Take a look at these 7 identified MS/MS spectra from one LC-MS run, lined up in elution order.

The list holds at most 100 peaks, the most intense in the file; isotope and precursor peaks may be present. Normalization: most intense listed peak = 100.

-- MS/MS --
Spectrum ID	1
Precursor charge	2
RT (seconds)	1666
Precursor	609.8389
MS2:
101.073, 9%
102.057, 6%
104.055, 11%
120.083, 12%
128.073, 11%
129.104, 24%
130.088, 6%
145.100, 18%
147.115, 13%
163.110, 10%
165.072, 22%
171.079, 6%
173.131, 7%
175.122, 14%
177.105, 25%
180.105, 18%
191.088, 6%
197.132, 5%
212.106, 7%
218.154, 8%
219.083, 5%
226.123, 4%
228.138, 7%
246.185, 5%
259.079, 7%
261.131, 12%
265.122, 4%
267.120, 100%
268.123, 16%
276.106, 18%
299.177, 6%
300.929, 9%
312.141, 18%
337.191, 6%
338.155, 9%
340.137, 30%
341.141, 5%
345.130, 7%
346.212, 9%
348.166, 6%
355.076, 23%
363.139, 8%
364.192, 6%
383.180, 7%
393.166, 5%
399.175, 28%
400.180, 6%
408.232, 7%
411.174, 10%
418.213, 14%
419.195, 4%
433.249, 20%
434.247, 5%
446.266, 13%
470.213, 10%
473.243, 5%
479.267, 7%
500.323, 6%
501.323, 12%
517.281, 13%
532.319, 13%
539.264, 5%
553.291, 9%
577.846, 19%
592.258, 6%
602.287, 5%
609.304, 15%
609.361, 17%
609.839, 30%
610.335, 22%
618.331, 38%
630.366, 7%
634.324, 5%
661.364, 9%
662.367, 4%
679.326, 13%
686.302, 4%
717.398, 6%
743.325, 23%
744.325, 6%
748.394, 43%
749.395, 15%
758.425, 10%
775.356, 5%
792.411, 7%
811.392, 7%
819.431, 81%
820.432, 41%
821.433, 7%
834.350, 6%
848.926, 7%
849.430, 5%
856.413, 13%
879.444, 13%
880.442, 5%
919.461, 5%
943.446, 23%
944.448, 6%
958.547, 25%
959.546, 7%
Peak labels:
imm(Q): 101.073
imm(E): 102.057
imm(M): 104.055
y1-H2O: 129.104
y1-NH3: 130.088
y1: 147.115
b2-CH4SO: 197.132
b2: 261.131
b3: 348.166
y4: 501.323
y9^2: 553.291
parent^2: 609.839
parent^2 isotope: 610.335
y5: 630.366
y6: 758.425
y8: 958.547
y8 isotope: 959.546
Peptide call: IM[Oxidation]SLQEPTRK
Reliability: 0.90
Calculated mass: 1217.6438 Da
Looks chimeric with: M[Oxidation]QSIGM[Oxidation]NSYR, charge 2, m/z 609.78; its peaks: y1 175.122, b2 276.106, b3 363.139, y4 539.264, y5 686.302, y6 743.325, y7 856.413, y8 943.446

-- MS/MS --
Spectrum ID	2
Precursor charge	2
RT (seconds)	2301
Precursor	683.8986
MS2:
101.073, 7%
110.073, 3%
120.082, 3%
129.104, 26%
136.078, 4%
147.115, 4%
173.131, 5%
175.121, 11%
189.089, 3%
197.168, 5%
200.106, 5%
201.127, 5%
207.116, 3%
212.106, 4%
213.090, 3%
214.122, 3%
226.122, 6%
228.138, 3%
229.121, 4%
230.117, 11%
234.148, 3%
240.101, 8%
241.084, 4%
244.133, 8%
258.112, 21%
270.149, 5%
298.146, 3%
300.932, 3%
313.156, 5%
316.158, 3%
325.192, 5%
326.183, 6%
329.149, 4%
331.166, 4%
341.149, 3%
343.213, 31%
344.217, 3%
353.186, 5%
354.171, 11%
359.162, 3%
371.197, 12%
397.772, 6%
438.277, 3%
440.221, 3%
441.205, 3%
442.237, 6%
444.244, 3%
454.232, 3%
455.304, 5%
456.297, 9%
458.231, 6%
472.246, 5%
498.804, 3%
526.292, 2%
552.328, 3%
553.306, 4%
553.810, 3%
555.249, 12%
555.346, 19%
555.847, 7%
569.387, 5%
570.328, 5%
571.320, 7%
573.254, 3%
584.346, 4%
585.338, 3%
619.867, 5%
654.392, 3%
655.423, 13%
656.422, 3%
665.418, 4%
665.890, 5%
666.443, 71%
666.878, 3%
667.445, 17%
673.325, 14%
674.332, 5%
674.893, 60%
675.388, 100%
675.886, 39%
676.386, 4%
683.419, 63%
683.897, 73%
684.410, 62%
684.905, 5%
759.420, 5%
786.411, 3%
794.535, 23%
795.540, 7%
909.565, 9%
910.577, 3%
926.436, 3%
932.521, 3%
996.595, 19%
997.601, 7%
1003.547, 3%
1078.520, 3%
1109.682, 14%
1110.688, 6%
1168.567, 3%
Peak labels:
a1: 101.073
LS-CO internal: 173.131
y1: 175.121
LS internal: 201.127
a2: 230.117
b2-H2O: 240.101
b2-NH3: 241.084
DK internal: 244.133
b2: 258.112
SDK-H2O internal: 313.156
y3-NH3: 326.183
SDK internal: 331.166
y3: 343.213
y3 isotope: 344.217
b3-H2O: 353.186
b3-NH3: 354.171
b3: 371.197
y7^2: 397.772
b4-H2O: 440.221
b4-NH3: 441.205
y4: 456.297
b4: 458.231
y9^2: 498.804
b5-H2O: 555.249
y10^2: 555.346
y10^2 isotope: 555.847
y5: 569.387
b5: 573.254
y11^2: 619.867
y6: 666.443
y6 isotope: 667.445
parent-H2O^2: 674.893
parent-NH3^2: 675.388
parent-NH3^2 isotope: 675.886
parent-NH3^2 2nd isotope: 676.386
parent^2: 683.897
y7: 794.535
y7 isotope: 795.540
y8: 909.565
y9: 996.595
y9 isotope: 997.601
y10: 1109.682
y10 isotope: 1110.688
Peptide call: QELSDKPLLPAR
Reliability: 0.99
Calculated mass: 1365.7616 Da

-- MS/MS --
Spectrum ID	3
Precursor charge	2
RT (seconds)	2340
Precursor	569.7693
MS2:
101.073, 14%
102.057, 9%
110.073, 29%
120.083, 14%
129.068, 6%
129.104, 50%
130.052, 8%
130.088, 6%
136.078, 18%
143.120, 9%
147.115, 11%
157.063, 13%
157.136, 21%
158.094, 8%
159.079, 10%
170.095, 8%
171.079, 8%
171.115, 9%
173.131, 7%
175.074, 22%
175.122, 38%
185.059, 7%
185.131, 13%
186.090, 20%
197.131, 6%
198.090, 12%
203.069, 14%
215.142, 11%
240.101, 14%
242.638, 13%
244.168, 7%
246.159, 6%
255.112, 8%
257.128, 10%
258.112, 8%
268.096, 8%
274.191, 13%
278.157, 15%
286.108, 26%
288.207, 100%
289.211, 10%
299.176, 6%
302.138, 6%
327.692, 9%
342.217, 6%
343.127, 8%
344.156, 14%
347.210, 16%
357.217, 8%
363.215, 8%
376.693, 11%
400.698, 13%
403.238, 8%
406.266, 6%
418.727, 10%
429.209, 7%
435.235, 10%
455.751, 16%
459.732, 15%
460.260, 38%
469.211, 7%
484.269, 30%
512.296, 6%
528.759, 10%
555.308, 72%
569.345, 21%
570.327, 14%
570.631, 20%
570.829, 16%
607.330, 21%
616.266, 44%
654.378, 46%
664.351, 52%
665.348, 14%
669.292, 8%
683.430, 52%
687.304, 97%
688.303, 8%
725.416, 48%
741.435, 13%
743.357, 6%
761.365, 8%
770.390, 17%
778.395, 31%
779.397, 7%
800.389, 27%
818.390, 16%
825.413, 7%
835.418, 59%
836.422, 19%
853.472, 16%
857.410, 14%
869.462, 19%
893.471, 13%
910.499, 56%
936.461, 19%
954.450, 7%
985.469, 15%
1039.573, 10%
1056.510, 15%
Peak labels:
imm(F): 120.083
y1-NH3: 158.094
a2: 175.074
y1: 175.122
b2-H2O: 185.059
b2: 203.069
b3-H2O: 286.108
y2: 288.207
y2 isotope: 289.211
b4-H2O: 343.127
y3: 403.238
y9-H2O^2: 459.732
y4: 460.260
y5: 607.330
y6: 664.351
y6 isotope: 665.348
y7-NH3: 761.365
y7: 778.395
y7 isotope: 779.397
y8-NH3: 818.390
y8: 835.418
y8 isotope: 836.422
y9: 936.461
Peptide call: DSTGNGFGDLR
Reliability: 0.99
Calculated mass: 1137.5051 Da

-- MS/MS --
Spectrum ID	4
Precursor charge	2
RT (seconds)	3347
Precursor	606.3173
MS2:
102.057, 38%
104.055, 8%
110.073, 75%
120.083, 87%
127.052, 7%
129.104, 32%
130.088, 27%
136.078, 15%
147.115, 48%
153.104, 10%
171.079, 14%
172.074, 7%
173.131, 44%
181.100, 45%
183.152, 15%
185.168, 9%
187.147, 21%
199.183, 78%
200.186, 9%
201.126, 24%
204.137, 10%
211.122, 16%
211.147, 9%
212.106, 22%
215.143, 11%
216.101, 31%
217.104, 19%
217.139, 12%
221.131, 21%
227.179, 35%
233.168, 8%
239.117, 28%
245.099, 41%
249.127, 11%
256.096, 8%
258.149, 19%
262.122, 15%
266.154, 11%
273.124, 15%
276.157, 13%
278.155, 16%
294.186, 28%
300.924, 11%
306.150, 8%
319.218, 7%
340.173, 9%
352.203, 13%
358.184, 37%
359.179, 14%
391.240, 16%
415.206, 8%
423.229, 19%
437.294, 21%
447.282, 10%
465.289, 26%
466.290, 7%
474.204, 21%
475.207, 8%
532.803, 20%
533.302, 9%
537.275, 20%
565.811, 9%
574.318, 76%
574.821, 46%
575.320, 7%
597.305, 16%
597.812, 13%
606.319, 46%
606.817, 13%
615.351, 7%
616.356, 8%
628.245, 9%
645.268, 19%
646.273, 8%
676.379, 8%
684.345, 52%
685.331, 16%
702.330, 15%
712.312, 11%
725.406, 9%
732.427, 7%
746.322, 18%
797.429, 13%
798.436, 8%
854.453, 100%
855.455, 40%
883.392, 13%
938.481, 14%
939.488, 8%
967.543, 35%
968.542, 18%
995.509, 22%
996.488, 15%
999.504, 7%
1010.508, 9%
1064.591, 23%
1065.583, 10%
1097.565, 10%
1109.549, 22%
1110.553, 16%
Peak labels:
imm(E): 102.057
imm(M): 104.055
imm(F): 120.083
y1-H2O: 129.104
y1-NH3: 130.088
y1: 147.115
b2-CH4SO: 181.100
b2: 245.099
y2-H2O: 258.149
y2: 276.157
b3-CH4SO: 294.186
b3-H2O: 340.173
b3: 358.184
b4: 415.206
y3: 423.229
y9^2: 532.803
y9^2 isotope: 533.302
y4: 537.275
parent-CH4SO^2: 574.318
parent-CH4SO^2 isotope: 574.821
parent-CH4SO^2 2nd isotope: 575.320
parent^2: 606.319
parent^2 isotope: 606.817
y5: 684.345
b7-CH4SO: 725.406
y6: 797.429
y6 isotope: 798.436
y7: 854.453
y7 isotope: 855.455
y8: 967.543
y8 isotope: 968.542
y9: 1064.591
Peptide call: M[Oxidation]PLGIFNFEK
Reliability: 0.99
Calculated mass: 1210.6056 Da

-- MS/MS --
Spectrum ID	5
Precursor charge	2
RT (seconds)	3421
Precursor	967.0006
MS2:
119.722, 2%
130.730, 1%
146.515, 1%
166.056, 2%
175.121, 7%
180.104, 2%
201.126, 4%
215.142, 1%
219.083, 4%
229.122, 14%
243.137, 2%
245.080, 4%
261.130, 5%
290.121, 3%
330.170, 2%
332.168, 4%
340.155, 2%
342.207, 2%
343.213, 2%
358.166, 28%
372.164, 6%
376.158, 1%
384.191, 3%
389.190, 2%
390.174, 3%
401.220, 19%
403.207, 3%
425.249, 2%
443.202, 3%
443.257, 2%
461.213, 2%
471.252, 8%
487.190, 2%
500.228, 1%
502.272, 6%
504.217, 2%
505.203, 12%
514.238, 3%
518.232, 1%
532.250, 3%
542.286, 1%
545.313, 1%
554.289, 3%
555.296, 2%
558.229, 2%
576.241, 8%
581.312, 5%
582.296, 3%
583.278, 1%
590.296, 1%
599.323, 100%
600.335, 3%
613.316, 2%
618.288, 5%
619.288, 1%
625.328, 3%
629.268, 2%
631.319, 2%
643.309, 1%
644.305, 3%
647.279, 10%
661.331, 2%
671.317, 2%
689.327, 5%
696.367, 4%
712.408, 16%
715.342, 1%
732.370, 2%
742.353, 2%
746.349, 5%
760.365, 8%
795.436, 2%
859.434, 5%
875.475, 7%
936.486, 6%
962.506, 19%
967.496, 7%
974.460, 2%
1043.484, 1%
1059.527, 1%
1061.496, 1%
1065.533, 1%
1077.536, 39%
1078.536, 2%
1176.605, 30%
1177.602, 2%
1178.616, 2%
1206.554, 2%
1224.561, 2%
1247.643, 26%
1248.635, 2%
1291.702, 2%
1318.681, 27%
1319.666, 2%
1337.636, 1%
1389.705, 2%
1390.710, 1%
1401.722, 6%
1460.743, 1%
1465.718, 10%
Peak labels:
y1: 175.121
a2: 201.126
b2: 229.122
b3: 342.207
y4: 545.313
b6-H2O: 613.316
b6: 631.319
b7: 746.349
y12: 1389.705
y12 isotope: 1390.710
y13: 1460.743
Peptide call: EVIMASDTDEALLEQLR
Reliability: 0.90
Calculated mass: 1931.9510 Da

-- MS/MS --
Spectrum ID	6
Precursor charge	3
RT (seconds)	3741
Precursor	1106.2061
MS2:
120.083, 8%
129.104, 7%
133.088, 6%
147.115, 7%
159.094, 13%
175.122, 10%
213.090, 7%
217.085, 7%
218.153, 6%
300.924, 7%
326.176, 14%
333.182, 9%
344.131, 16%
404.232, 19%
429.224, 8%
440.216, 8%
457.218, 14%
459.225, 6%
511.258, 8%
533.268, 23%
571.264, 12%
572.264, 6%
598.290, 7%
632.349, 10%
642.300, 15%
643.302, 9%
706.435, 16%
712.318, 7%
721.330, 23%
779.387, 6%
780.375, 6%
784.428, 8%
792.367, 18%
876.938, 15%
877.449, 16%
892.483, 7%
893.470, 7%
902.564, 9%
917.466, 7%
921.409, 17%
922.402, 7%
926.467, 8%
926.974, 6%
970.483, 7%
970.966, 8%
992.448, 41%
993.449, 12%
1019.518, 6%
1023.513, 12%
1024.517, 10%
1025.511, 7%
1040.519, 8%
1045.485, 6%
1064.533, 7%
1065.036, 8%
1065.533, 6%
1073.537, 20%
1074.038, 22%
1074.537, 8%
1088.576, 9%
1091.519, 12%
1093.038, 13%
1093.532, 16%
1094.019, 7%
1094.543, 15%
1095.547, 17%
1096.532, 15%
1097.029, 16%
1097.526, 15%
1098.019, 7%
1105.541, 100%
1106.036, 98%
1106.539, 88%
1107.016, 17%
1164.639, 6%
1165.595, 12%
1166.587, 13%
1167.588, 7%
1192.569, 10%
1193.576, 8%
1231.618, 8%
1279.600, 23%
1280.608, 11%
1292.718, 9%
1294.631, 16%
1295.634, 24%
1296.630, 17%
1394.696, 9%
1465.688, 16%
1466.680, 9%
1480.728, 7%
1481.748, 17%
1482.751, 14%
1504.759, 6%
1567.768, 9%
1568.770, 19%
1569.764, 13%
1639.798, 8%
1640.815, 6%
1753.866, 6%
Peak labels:
imm(F): 120.083
y1-H2O: 129.104
y1: 147.115
imm(W): 159.094
y2: 218.153
y3: 333.182
y5: 533.268
b7: 706.435
y7: 721.330
y8: 792.367
b17^2: 876.938
b9: 902.564
b18-H2O^2: 917.466
y9: 921.409
b18^2: 926.467
b18^2 isotope: 926.974
y10: 992.448
y10 isotope: 993.449
b19^2: 1019.518
y11: 1091.519
y12: 1192.569
y12 isotope: 1193.576
y13: 1279.600
y13 isotope: 1280.608
b13: 1292.718
y14: 1465.688
y14 isotope: 1466.680
Peptide call: LGIHIATPVFDGASEEDVWSTVAEAGMAEDAK
Reliability: 0.99
Calculated mass: 3315.5605 Da
Looks chimeric with: MPDLNASSVEAAMLM[Oxidation]VEGTAR, charge 2, m/z 1105.04; its peaks: y1 175.122, b3 344.131, y4 404.232, b4 457.218, b5 571.264, y6 632.349, b6 642.300, y7 779.387, y9 1023.513, y10 1094.543, y12 1294.631, y14 1480.728, y15 1567.768

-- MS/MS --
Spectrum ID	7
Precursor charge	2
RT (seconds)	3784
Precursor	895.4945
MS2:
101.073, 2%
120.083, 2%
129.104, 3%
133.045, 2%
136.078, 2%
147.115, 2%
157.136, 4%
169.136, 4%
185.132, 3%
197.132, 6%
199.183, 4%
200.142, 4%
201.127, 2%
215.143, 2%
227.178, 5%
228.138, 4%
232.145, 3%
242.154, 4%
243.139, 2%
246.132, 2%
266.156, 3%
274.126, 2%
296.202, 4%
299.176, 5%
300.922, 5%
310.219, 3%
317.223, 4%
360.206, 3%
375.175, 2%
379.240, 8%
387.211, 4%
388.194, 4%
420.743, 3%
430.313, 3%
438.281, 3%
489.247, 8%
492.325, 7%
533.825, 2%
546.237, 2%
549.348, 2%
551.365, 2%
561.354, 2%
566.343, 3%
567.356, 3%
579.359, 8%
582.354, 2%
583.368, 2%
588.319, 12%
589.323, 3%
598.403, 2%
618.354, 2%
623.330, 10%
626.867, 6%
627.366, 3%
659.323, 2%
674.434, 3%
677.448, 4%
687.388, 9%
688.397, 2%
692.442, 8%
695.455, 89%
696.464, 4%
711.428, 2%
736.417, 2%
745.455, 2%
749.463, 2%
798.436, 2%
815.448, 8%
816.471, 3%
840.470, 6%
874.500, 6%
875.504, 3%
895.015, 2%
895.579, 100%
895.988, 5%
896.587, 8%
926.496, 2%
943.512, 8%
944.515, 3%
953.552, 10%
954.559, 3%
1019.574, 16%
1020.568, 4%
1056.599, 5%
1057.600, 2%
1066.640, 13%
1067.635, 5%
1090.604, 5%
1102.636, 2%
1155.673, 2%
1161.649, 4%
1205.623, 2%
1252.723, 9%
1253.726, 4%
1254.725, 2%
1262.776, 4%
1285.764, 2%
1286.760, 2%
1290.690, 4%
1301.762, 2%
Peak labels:
imm(F): 120.083
y1-H2O: 129.104
imm(C(cam)): 133.045
y1: 147.115
a2: 199.183
b2: 227.178
b3: 387.211
y5: 623.330
y6: 736.417
y9: 1019.574
y10: 1090.604
y11: 1161.649
y12: 1290.690
Peptide call: IIC[Carbamidomethyl]IEAAPSVLPMFTK
Reliability: 0.90
Calculated mass: 1788.9518 Da

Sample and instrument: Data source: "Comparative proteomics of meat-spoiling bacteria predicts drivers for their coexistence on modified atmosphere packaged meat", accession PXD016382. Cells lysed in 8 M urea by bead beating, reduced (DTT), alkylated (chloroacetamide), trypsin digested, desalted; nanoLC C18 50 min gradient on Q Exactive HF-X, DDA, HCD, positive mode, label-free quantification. Recorded for this sample: material: bacterial cells; medium: meat simulation medium; time: exponential growth phase. Digestion was done with trypsin. Acquisition: HCD on Q Exactive HF-X.